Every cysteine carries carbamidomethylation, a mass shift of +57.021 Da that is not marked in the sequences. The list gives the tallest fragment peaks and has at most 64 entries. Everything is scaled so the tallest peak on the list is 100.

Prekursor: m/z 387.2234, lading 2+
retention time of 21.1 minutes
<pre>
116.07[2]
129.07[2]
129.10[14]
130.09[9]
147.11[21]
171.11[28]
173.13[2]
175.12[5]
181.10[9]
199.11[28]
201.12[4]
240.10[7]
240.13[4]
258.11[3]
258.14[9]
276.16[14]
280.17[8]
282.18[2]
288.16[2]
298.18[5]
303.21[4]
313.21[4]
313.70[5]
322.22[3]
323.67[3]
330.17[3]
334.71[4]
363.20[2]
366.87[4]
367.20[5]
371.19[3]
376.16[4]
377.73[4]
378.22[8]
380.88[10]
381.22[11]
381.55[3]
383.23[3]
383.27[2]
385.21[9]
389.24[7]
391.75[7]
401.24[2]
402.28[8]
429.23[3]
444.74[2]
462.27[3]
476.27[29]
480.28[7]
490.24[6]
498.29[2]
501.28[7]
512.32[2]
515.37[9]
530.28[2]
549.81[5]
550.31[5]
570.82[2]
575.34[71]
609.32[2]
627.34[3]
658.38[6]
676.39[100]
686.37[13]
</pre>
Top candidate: PTVSIEK
Probability correct: 99%
Modifications: none
Error: -1.1 ppm
Matched intensity: 71%
Measured neutral mass: 772.432 Da
Ions assigned: y1-H2O = 129.10, y1-NH3 = 130.09, y1 = 147.11, a2 = 171.11, internal-TV-CO = 173.13, b2-H2O = 181.10, b2 = 199.11, internal-TV = 201.12, y2-H2O = 258.14, y2 = 276.16, b3-H2O = 280.17, internal-TVS = 288.16, b3 = 298.18, internal-SIE = 330.17, b4-H2O = 367.20, prec-H2O++ = 378.22, b4 = 385.21, y3 = 389.24, internal-TVSI = 401.24, internal-VSIE = 429.23, y4 = 476.27, b5-H2O = 480.28, b5 = 498.29, y5 = 575.34, b6-H2O = 609.32, b6 = 627.34, y6-H2O = 658.38, y6 = 676.39

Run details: Experimental condition: run type: standard. The technique used to fragment the peptides was HCD. These are synthetic peptides, not a digest.